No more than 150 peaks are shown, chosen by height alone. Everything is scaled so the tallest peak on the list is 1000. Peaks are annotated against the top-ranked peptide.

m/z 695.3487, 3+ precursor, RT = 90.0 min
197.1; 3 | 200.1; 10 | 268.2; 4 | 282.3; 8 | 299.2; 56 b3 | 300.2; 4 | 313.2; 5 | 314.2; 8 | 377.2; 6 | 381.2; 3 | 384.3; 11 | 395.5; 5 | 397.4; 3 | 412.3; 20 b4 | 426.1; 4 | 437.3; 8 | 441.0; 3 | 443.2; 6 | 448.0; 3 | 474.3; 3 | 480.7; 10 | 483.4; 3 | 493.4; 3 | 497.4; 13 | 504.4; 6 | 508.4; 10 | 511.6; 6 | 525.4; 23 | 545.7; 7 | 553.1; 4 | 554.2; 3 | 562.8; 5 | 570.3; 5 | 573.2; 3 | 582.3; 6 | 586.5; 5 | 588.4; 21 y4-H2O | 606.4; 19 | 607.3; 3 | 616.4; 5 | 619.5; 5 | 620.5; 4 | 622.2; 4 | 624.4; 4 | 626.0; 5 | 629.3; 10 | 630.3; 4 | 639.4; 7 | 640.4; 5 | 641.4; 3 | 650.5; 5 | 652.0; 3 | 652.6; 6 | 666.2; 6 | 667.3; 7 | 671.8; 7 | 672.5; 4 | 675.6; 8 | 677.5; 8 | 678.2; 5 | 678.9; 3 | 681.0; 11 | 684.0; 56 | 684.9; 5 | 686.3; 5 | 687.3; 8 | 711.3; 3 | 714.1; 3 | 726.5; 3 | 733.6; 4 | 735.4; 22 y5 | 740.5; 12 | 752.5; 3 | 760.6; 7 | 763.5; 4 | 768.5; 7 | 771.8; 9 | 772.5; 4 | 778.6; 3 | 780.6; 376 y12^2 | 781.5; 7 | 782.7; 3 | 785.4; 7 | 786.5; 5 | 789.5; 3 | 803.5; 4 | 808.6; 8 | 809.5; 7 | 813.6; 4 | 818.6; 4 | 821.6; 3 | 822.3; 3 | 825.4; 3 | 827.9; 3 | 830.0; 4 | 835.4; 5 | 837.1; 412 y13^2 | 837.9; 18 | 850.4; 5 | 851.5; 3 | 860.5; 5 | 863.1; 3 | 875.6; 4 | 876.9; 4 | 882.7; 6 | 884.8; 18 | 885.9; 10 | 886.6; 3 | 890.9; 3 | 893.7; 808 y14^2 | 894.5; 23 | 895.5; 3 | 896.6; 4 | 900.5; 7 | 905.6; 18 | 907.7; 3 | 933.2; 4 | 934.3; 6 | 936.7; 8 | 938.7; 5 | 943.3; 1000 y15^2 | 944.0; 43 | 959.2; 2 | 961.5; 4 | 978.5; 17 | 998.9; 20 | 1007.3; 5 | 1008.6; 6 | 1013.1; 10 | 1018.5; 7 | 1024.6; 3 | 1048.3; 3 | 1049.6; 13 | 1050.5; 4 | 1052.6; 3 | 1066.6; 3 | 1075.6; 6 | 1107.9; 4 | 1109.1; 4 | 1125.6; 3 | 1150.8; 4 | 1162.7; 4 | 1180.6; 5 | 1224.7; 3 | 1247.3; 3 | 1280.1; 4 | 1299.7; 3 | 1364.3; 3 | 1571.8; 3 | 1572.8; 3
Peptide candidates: {"AQVILPYHLAQDEYEER[Label:13C(6)15N(4)]": "almost certain, 99%"}
Modified residues: a heavy SILAC label on R17
Elemental formula: C87[13C]6H140N20[15N]4O30
Theoretical neutral mass: 2083.0250 Da
Precursor error: -0.3 ppm
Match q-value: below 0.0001
From protein: Adenylosuccinate synthetase (purA, P65884)
Protein positions: 102-118

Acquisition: The sample was obtained from Staphylococcus aureus subsp. aureus str. Newman. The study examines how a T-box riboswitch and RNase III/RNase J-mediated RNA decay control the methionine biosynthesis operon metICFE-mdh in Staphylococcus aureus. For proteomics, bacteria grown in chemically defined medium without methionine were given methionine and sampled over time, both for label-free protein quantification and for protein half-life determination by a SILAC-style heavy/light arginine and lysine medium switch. Protease used: trypsin. Which fragmentation method? CID. MS2 resolution: low (0.5 m/z tolerance).